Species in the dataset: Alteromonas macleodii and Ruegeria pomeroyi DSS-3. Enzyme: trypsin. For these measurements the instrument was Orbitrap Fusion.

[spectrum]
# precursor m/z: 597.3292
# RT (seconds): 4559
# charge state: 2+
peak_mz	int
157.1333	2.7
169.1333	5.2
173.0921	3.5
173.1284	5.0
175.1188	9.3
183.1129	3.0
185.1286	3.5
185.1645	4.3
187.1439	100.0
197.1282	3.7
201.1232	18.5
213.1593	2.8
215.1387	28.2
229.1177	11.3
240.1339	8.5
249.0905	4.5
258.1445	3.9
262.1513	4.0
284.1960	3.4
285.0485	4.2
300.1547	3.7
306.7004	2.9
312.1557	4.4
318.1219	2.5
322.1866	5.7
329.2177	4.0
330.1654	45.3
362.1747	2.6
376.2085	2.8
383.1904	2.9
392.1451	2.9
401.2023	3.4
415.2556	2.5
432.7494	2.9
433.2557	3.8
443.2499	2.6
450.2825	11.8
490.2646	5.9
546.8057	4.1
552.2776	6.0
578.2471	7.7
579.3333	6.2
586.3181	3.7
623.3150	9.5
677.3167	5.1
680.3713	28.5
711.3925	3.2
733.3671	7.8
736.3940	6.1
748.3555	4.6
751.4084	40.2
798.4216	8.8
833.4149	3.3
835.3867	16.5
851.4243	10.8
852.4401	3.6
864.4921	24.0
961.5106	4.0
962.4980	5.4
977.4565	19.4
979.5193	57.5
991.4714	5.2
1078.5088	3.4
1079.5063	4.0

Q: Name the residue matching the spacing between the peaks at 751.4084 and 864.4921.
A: The separation is 113.0837, consistent with leucine or isoleucine (L/I) at residue mass 113.0841.

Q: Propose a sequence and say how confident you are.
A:
- TLDLATEFRK | confident

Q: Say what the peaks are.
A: 157.1333 = internal LA-CO, 173.0921 = internal AT, 185.1286 = internal LA, 187.1439 = a2, 197.1282 = b2-H2O, 201.1232 = internal LD-CO, 215.1387 = b2, 229.1177 = internal LD, 300.1547 = internal DLA, 312.1557 = b3-H2O, 330.1654 = b3, 376.2085 = y6^2+, 401.2023 = internal DLAT, 415.2556 = a4, 432.7494 = y7^2+, 433.2557 = y3-NH3, 443.2499 = b4, 450.2825 = y3, 490.2646 = y8^2+, 546.8057 = y9^2+, 680.3713 = y5, 751.4084 = y6, 864.4921 = y7, 961.5106 = y8-H2O, 962.4980 = y8-NH3, 979.5193 = y8

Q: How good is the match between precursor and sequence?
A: The m/z calculates to 597.3299, so the error is -1.1 ppm.